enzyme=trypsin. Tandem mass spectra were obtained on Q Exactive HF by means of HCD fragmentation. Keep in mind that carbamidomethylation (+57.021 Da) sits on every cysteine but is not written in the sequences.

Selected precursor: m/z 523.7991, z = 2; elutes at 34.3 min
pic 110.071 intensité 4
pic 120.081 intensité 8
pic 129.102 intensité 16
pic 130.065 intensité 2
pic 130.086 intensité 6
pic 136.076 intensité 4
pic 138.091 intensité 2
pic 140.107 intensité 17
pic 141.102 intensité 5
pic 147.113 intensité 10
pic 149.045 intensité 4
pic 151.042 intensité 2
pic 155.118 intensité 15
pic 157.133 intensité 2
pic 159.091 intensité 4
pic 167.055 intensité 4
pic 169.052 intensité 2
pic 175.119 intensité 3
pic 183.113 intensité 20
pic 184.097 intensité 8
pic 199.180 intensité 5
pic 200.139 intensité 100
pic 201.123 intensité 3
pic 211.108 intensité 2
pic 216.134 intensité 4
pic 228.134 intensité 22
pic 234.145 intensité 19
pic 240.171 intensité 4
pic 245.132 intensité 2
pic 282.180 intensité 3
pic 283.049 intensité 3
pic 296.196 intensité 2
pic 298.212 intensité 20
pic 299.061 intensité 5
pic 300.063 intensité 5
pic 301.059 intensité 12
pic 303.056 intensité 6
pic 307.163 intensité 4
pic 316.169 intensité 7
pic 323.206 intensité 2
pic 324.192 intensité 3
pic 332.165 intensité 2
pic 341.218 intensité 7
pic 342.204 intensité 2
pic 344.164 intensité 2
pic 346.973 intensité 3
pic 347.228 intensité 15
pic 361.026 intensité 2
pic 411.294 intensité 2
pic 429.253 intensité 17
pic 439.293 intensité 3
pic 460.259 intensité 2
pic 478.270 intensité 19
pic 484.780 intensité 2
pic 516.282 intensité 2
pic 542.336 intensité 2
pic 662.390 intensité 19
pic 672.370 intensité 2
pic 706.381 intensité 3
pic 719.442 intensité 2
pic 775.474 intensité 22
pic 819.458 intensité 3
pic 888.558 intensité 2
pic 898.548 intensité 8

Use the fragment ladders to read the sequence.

The precursor appears at m/z 523.7991 with charge 2+; its neutral mass is 1045.584 Da.

Start at 19.018 (water plus a proton) and follow the y series from the C-terminus:
y1 147.113: +128.095 = K
y2 234.145: +87.032 = S
y3 347.228: +113.083 = L/I
y4 478.270: +131.042 = M
y? 706.381: +228.111 = a gap that fits D + L/I, or E + V, or M + P (order open)
y? 819.458: +113.077 = L/I
Last y -> MH+ (whole peptide): 227.13 = a gap that fits A + R, or L/I + N, or Q + V (order open)

b ions in order from the N-terminus, measured from a proton (1.007):
b2 228.134: +227.127 = a gap that fits A + R, or L/I + N, or Q + V (order open)
b3 341.218: +113.084 = L/I

So far the sequence reads [gap 227.127]L[gap 228.111]MLSK, with masses in place of the unread parts. Any L could be I.

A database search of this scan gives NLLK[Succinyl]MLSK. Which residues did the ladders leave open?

227.127 Da is NL, whose residues add up to 227.127.
228.111 Da is K[Succinyl], whose residues add up to 228.111.
Its calculated mass is 1045.584 Da, and the precursor gives 1045.584.

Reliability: 99%
What each peak is: y1 = 147.113, y2 = 234.145, y3 = 347.228, y4 = 478.270, y5 = 706.381, y6 = 819.458, b2 = 228.134, b3 = 341.218, y1-18 = 129.102, y1-17 = 130.086, y2-18 = 216.134, y4-18 = 460.259, b2-17 = 211.108, b3-18 = 323.206, b3-17 = 324.192, a2 = 200.139, int(LS-18) = 183.113, int(LS) = 201.123, int(ML) = 245.132, int(MLS) = 332.165, int(LK[Succinyl]) = 342.204